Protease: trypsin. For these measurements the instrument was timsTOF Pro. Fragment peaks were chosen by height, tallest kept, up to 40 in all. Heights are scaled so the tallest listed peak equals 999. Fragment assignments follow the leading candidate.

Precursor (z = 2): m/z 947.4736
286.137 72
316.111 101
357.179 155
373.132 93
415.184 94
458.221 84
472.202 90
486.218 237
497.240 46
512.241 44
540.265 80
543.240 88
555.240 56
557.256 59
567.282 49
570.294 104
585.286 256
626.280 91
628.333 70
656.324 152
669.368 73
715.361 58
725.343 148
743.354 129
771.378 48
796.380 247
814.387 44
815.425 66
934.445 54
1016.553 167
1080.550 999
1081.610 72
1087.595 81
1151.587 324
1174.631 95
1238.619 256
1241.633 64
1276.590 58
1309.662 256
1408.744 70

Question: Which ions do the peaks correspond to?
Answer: 570.29 (y4), 669.37 (y5), 1080.55 (y8), 1151.59 (y9), 1238.62 (y10), 1309.66 (y11), 286.14 (b3), 357.18 (b4), 486.22 (b5), 585.29 (b6), 656.32 (b7), 743.35 (b8), 814.39 (b9), 1016.55 (y8-CH4SO), 1087.60 (y9-CH4SO), 567.28 (b6-H2O), 725.34 (b8-H2O), 796.38 (b9-H2O), 458.22 (a5), 628.33 (a7), 715.36 (a8), 316.11 (internal-DAE), 415.18 (internal-DAEV), 771.38 (internal-PWQVM[+15.9949]L)

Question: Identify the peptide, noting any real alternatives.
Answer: GIDAEVASAPWQVM[+15.9949]LYK [99%]

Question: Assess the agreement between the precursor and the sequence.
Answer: Theoretical m/z = 947.4744, thus error = -0.8 ppm.

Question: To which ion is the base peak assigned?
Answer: For m/z 1080.550, the assignment is y8: the last 8 residues (PWQVMLYK), charge 1+.

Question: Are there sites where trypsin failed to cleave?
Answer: No.